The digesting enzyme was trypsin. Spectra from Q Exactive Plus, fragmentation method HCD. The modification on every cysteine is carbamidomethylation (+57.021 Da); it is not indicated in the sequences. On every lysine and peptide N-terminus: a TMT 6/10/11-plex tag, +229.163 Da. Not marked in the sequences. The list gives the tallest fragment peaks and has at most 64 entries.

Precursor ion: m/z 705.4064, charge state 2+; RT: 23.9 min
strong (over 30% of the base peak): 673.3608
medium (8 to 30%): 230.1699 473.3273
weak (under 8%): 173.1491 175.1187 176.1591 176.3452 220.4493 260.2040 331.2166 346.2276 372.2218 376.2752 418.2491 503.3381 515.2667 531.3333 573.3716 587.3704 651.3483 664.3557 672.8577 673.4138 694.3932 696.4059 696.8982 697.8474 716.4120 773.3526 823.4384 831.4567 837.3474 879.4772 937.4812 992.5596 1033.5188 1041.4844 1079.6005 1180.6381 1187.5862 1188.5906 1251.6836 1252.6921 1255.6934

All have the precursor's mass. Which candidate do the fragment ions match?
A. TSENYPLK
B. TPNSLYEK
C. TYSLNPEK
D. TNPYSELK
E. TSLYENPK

E
For the b and y ions, the match counts are 5 for A, 3 for B, 5 for C, 3 for D and 13 for E.

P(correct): 0.99
Fragment ions:
* 230.1699 = whole tag
* 331.2166 = b1
* 376.2752 = y1
* 418.2491 = b2
* 473.3273 = y2
* 503.3381 = a3
* 531.3333 = b3
* 587.3704 = y3
* 694.3932 = b4
* 696.4059 = parent-H2O(2+)
* 716.4120 = y4
* 823.4384 = b5
* 879.4772 = y5
* 937.4812 = b6
* 992.5596 = y6
* 1079.6005 = y7